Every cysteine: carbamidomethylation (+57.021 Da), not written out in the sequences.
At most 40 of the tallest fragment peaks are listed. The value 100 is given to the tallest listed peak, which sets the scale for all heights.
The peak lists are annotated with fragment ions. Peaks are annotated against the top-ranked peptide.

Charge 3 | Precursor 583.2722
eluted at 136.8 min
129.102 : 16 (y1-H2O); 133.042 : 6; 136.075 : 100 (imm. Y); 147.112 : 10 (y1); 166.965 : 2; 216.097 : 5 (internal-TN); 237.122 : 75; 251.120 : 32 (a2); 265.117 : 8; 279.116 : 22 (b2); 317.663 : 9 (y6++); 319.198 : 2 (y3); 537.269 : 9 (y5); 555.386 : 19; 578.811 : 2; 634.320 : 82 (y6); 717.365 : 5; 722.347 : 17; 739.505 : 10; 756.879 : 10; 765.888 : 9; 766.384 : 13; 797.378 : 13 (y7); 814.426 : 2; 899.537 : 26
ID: MFISEGATNYPSMTAK (strong, 90%)
Theoretical neutral mass: 1746.7957 Da | Error: -0.5 ppm | Share of listed intensity explained: 59% | Backbone bonds with an ion: 6 of 15 | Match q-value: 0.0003 | Protein match: Ketol-acid reductoisomerase (NADP(+)) (ilvC, Q88DZ0) | Location: 289-304 | Protein's organism: Pseudomonas putida | Observed mass: 1746.795 Da | Order taken from the database: M1-F2, I3-N9, S12-M13, T14-A15

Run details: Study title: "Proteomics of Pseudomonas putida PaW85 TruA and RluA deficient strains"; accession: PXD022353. Taxon: Pseudomonas putida KT2440. The proteins underwent trypsin digestion. The spectra were recorded on LTQ Orbitrap XL.